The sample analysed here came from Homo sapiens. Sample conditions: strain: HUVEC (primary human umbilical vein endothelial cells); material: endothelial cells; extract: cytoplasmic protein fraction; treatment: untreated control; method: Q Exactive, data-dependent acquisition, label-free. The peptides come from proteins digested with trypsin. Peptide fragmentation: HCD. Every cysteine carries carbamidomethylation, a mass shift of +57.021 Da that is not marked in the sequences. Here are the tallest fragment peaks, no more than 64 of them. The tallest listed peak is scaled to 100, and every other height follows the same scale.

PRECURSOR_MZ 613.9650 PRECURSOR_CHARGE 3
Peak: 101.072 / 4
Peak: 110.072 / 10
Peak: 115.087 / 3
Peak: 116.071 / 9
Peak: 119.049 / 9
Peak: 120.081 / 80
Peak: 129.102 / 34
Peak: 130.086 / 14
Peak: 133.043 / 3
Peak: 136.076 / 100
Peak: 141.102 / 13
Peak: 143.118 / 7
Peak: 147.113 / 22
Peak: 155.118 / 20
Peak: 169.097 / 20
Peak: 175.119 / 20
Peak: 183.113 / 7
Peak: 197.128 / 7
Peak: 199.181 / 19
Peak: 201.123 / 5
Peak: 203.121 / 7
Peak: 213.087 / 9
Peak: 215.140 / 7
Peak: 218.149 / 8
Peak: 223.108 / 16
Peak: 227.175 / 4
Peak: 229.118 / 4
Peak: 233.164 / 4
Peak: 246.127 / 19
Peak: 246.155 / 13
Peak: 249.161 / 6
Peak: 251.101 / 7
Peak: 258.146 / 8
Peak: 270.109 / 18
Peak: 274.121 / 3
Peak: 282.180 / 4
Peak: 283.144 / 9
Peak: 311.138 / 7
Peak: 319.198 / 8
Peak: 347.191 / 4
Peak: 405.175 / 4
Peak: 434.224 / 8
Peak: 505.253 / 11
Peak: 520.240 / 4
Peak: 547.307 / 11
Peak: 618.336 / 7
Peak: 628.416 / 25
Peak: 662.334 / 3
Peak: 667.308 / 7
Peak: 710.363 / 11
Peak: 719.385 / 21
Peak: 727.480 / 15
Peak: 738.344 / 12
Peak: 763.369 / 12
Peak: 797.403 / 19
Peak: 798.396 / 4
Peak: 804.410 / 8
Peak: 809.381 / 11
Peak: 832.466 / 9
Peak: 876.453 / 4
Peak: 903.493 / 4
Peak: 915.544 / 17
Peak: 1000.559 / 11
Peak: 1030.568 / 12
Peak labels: y1 +K = 147.113; y2 +A = 218.149; y3 +T = 319.198; y4 +D = 434.224; y5 +L = 547.307; y7 +SY = 797.403; b2 +KE = 258.146; b4 +FD = 520.240; b5 +F = 667.308; b6 +A = 738.344; b7 +A = 809.381; y1-H2O = 129.102; y1-NH3 = 130.086; y2-NH3 = 201.123; internal DFAA = 405.175; Imm-F = 120.081; Imm-Y = 136.076
Likeliest peptide: KEFDFAAAYSYLDTAK
Match confidence: 99%
PTMs: none
Formula: C86H122N18O27
Precursor mass error: +0.3 ppm
Explained intensity: 43%
Bond coverage: 11 of 15
From protein: Secernin-3 (SCRN3, Q0VDG4)
Measured neutral mass: 1838.873 Da
Order taken from the database: K1-E2, F3-D4, A8-Y9, S10-Y11